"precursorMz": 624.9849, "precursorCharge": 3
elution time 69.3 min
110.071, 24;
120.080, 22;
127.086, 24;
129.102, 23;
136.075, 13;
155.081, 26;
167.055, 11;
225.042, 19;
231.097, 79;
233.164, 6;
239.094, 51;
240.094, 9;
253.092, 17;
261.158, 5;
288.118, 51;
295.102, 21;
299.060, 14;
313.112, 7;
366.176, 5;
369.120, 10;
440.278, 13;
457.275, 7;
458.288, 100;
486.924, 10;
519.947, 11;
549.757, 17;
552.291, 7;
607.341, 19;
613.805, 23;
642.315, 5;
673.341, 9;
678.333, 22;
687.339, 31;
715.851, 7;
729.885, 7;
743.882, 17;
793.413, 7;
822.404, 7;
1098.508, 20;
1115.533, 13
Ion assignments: 231.10 (y2 +PD), 288.12 (y3 +G), 253.09 (b2 +HD), 366.18 (b3 +I), 822.40 (b6 +RWN), 1098.51 (b8 +FE), 549.76 (b8++), 613.81 (b9++ +K), 687.34 (b10++ +F), 743.88 (b11++ +L), 793.41 (b12++ +V), 678.33 (b10-H2O++), 127.09 (int. GP-CO), 155.08 (int. GP), 233.16 (int. FL-CO), 261.16 (int. FL), 110.07 (imm H), 120.08 (imm F)
Plausible peptides:
  HDIRWNFEKFLVGPD (0.99)
Modified residues: none
Calculated monoisotopic mass: 1871.9319 Da
Error: +0.5 ppm
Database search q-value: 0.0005
Measured neutral mass: 1871.933 Da
Order not fixed by the main ion series: H1-D2, R4-N6, F7-E8, P14-D15

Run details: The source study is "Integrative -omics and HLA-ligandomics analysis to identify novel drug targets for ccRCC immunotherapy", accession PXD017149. Organism of origin: Homo sapiens. Conditions of this sample: material: tumor tissue; clinical group: clear cell renal cell carcinoma; extract: HLA class II peptides (Tü39 and L243 immunoprecipitation). No digest: the peptides were measured without adding a protease. The mass spectrometer used was LTQ Orbitrap, with HCD as the fragmentation method.